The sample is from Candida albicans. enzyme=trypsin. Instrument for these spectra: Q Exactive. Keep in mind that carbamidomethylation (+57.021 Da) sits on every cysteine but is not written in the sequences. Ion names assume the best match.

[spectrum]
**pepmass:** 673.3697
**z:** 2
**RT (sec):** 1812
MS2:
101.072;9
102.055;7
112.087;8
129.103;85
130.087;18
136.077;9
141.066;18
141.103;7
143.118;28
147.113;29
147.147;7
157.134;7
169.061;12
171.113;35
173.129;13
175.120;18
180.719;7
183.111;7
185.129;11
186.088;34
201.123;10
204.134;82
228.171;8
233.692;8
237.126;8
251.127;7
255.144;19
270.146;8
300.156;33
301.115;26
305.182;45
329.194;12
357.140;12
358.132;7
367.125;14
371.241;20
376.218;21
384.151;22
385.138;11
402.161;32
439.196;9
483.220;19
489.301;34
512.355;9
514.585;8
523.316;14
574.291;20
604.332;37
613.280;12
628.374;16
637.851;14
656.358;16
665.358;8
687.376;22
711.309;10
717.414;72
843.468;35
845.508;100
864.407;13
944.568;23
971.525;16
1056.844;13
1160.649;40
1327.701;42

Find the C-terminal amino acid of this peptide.
K (lysine).

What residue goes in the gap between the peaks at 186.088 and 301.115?
The spacing comes out at 115.027. That corresponds to aspartate (D), residue mass 115.027.

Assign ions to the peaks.
147.113 (y1), 204.134 (y2), 305.182 (y3), 376.218 (y4), 489.301 (y5), 604.332 (y6), 717.414 (y7), 845.508 (y8), 944.568 (y9), 523.316 (y10^2), 1160.649 (y11), 637.851 (y12^2), 186.088 (b2), 301.115 (b3), 402.161 (b4), 129.103 (y1-18), 130.087 (y1-17), 169.061 (b2-17), 384.151 (b4-18), 385.138 (b4-17), 483.220 (b5-18), 157.134 (int. LA-28), 173.129 (int. TV-28), 183.111 (int. TV-18), 185.129 (int. LA), 201.123 (int. TV), 228.171 (int. VK), 300.156 (int. DLA)

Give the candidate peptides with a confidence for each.
1) ANDTVKIDLATGK - very high

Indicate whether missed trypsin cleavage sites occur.
It contains 1, located after K6.